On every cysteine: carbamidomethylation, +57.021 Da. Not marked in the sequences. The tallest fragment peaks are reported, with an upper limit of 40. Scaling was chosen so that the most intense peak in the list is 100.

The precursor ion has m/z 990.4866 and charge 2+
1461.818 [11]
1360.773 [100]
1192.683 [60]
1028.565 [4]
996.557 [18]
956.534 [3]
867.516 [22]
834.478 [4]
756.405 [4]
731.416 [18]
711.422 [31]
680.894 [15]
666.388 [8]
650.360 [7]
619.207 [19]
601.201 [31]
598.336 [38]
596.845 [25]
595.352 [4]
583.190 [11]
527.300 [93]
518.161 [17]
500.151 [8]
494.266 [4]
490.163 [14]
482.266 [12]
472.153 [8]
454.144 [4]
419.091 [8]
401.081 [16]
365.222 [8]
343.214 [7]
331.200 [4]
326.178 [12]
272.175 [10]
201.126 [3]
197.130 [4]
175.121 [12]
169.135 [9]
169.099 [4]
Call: CSGDVTPAPVEGVLAPSPAR - 0.90
Mods: only the fixed ones
Elemental formula: C84H138N24O29S
Theoretical neutral mass: 1978.9782 Da
Precursor error: -9.9 ppm
Intensity explained: 72%
Organism: Homo sapiens
Fragment ions: 1360.773 (y14) | 527.300 (y5) | 1192.683 (y12) | 598.336 (y6) | 711.422 (y7) | 596.845 (y12(2+)) | 867.516 (y9) | 996.557 (y10) | 731.416 (y15(2+)) | 680.894 (y14(2+)) | 175.121 (y1) | 482.266 (internal-PVEGV) | 1461.818 (y15) | 169.135 (internal-PV-28) | 365.222 (internal-PAPV) | 343.214 (y3) | 494.266 (internal-PAPVE) | 197.130 (internal-PV) | 595.352 (internal-PVEGVL) | 169.099 (internal-PA) | 201.126 (internal-VT)

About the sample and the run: Derived from Homo sapiens. The method of fragmentation was HCD.